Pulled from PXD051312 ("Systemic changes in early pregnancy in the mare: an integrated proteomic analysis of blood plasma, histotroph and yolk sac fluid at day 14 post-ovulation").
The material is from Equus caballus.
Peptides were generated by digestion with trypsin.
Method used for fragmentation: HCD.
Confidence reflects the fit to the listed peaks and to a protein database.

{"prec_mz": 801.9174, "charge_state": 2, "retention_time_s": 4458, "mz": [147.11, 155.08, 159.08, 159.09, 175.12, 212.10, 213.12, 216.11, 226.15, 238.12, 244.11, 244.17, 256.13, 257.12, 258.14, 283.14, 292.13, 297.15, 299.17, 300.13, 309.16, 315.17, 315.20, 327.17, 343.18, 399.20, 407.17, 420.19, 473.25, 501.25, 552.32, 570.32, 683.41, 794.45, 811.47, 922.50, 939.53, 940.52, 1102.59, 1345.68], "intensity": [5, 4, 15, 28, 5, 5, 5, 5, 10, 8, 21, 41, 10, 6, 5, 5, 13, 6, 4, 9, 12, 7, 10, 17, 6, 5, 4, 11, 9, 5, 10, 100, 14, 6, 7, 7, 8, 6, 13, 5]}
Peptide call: GLSGFQEALTVTSHR (tentative, 60%)
Measured neutral mass: 1601.820 Da
Assigned peaks: 175.12 y1, 258.14 b3, 297.15 b4-18, 315.17 b4, 1345.68 y12